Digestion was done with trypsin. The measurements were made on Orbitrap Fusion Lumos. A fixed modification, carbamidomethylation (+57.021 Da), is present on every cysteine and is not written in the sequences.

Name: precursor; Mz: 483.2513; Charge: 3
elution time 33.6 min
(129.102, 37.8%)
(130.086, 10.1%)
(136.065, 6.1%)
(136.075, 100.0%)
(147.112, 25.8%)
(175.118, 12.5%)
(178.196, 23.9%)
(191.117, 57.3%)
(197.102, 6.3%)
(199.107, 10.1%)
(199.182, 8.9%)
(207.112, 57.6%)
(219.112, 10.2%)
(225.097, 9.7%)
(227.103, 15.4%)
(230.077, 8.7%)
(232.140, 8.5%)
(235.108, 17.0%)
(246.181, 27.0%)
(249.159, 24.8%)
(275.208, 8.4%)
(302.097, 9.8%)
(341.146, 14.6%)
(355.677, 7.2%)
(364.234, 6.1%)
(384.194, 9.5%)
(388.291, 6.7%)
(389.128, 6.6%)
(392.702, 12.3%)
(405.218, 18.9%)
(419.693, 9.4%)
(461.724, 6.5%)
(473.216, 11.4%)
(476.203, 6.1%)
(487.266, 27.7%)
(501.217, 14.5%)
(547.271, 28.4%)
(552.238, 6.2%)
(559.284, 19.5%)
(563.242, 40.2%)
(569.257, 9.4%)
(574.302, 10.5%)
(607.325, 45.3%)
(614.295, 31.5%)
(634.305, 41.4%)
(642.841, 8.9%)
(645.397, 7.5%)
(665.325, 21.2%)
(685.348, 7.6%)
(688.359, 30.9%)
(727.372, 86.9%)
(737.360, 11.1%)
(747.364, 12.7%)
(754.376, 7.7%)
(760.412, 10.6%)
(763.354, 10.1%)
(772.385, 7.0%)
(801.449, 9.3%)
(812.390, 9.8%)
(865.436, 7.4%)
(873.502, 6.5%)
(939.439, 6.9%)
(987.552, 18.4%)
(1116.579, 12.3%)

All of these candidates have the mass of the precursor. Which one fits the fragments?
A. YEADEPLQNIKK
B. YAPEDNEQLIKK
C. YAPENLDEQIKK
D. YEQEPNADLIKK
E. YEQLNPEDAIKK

C, which is YAPENLDEQIKK. Matched fragment ions of the b and y series: 4 for A, 8 for B, 11 for C, 4 for D and 4 for E.

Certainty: 0.99
Labelled peaks:
136.075	imm(Y)
207.112	a2
607.325	y10(2+)
129.102	y1-H2O
147.112	y1
405.218	y10(3+)
987.552	y8
235.108	b2
341.146	internal-PEN
1116.579	y9
760.412	y6
130.086	y1-NH3
569.257	internal-PENLD
642.841	y11(2+)
275.208	y2
645.397	y5
388.291	y3
873.502	y7